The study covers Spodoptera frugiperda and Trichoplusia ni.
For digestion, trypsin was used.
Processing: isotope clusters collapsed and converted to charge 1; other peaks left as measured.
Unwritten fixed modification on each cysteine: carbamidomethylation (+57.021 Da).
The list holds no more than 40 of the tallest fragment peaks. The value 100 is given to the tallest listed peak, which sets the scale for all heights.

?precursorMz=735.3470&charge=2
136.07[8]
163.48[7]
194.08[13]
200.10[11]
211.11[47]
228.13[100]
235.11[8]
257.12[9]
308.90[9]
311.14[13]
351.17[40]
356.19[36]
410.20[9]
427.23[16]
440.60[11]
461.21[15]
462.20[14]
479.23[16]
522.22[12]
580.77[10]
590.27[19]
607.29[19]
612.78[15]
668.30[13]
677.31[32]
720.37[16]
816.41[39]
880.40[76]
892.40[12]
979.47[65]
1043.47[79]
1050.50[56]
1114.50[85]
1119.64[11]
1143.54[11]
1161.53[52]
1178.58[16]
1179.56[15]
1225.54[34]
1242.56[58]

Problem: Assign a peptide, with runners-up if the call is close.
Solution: {"VQQAYCLQQM[+15.9949]GK": 0.99}

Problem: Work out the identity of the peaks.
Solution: 351.17 [y3 +M[+15.9949]GK]; 479.23 [y4 +Q]; 607.29 [y5 +Q]; 720.37 [y6 +L]; 880.40 [y7 +C]; 1043.47 [y8 +Y]; 1114.50 [y9 +A]; 1242.56 [y10 +Q]; 228.13 [b2 +VQ]; 356.19 [b3 +Q]; 427.23 [b4 +A]; 461.21 [y4-H2O]; 462.20 [y4-NH3]; 816.41 [y7-CH4SO]; 979.47 [y8-CH4SO]; 1050.50 [y9-CH4SO]; 1225.54 [y10-NH3]; 211.11 [b2-NH3]; 410.20 [b4-NH3]; 200.10 [int(QA)]; 235.11 [int(AY)]; 257.12 [int(QQ)]; 136.07 [imm(Y)]

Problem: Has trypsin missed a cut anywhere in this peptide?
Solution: Count: 0.